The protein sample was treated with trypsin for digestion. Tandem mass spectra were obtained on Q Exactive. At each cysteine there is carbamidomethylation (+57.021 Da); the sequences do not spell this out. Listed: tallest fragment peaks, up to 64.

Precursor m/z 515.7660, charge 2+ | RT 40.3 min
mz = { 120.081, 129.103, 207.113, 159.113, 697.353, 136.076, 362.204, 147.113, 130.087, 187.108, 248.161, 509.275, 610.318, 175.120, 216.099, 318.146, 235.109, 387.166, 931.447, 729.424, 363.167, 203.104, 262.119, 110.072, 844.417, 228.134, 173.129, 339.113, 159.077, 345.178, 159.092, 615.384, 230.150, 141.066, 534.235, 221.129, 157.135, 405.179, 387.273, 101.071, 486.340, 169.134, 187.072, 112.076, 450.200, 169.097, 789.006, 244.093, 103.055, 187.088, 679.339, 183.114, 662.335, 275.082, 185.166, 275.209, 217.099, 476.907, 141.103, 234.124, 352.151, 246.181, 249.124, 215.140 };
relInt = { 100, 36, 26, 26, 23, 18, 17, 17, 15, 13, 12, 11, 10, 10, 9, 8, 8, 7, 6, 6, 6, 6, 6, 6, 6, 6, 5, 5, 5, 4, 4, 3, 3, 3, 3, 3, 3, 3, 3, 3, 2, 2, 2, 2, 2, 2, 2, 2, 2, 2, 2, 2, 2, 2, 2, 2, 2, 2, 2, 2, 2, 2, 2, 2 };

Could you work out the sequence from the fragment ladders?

Precursor (2+) at m/z 515.7660: neutral mass 1029.517 Da.

The y ions, taken from the C-terminus, build up from water plus a proton (19.018):
y1 147.113: +128.095 = K
y2 248.161: +101.048 = T
y3 362.204: +114.043 = N
y4 509.275: +147.071 = F
y5 610.318: +101.043 = T
y6 697.353: +87.035 = S
y7 844.417: +147.064 = F
y8 931.447: +87.030 = S
From the end of the y ladder to the whole peptide (MH+): 99.08 = V

The matched sequence, VSFSTFNTK, has a theoretical mass of 1029.513 Da.

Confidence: very high, 99%
Assigned peaks: immonium F = 120.081, y1-H2O = 129.103, int(SF-CO) = 207.113, a2 = 159.113, y6 = 697.353, y3 = 362.204, y1 = 147.113, y1-NH3 = 130.087, b2 = 187.108, y2 = 248.161, y4 = 509.275, y5 = 610.318, int(NT) = 216.099, int(SF) = 235.109, y8 = 931.447, int(TFN) = 363.167, int(FN) = 262.119, y7 = 844.417, y3-NH3 = 345.178, y2-H2O = 230.150, int(TF-CO) = 221.129, int(STFN) = 450.200, b2-H2O = 169.097, y6-H2O = 679.339, int(SF-H2O) = 217.099, int(FN-CO) = 234.124, int(TF) = 249.124